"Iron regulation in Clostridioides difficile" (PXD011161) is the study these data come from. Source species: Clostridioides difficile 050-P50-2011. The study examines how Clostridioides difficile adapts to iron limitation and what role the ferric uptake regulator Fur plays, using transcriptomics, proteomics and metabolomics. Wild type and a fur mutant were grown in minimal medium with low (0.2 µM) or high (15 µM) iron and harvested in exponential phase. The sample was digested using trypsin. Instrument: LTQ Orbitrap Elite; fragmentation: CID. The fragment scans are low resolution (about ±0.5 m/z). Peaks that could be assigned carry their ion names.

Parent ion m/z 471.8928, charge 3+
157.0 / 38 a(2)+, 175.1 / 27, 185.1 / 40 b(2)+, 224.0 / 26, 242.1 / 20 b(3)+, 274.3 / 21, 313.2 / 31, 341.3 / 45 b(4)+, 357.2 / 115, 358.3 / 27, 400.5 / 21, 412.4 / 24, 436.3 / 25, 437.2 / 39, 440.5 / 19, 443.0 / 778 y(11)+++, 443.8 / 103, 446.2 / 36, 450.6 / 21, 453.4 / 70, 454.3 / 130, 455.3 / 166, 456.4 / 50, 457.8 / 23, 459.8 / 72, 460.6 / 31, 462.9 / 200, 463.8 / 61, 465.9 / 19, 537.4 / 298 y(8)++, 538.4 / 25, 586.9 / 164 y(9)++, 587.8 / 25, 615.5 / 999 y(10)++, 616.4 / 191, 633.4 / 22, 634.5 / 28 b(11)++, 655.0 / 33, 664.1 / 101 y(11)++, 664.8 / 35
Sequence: SPGVYYAEERDK
Probability correct: 0.99
Also possible: nothing close
PTMs: none
Calculated monoisotopic mass: 1412.6572 Da
Precursor error: -0.5 ppm
Matched intensity: 60%
Cleavages seen: 5 of 11
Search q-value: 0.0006
From protein: DNA-directed RNA polymerase subunit beta (rpoB, Q18CF1)
Protein positions: 140-151
Species: Clostridioides difficile
Residues the ladder does not order: Y5-D11